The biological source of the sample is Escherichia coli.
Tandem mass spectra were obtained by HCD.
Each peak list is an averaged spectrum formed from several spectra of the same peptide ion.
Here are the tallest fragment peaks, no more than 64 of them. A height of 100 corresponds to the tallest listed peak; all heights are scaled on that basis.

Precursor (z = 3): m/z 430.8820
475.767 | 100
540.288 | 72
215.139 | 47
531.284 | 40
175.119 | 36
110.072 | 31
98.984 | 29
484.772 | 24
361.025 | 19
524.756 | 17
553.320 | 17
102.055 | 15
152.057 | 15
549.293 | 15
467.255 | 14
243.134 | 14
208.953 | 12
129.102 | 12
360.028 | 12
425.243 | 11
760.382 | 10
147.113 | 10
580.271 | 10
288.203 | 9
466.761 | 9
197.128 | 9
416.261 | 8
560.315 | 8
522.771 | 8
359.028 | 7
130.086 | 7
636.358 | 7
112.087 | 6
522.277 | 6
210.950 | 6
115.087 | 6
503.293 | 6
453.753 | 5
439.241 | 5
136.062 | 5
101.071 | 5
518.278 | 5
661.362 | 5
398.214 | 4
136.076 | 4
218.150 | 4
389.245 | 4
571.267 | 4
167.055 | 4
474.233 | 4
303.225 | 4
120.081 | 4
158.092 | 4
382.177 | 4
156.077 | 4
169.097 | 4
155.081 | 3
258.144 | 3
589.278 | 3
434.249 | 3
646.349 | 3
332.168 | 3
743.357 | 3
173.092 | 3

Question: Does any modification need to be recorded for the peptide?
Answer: Yes; phosphorylation on T6.

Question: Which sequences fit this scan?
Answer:
1. LETGRT[+79.9663]HQIR	0.90
2. LET[+79.9663]GRTHQIR	0.10
Positional isomers that this scan does not fully resolve.

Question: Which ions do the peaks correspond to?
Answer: [(175.119, "y1"), (288.203, "y2"), (416.261, "y3"), (553.320, "y4"), (474.233, "y7^2"), (524.756, "y8^2"), (589.278, "y9^2"), (243.134, "b2"), (158.092, "y1-NH3"), (636.358, "y5-H3PO4"), (425.243, "y7-H3PO4^2"), (475.767, "y8-H3PO4^2"), (580.271, "y9-H2O^2"), (215.139, "a2"), (101.071, "Imm-Q"), (102.055, "Imm-E"), (110.072, "Imm-H"), (112.087, "Imm-R-NH3")]

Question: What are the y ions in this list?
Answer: y1, y2, y3, y4, y7, y8 and y9.

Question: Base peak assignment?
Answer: m/z: 475.767 | Ion: y8-H3PO4^2 | Description: the last 8 residues (TGRTHQIR), charge 2+ after loss of phosphoric acid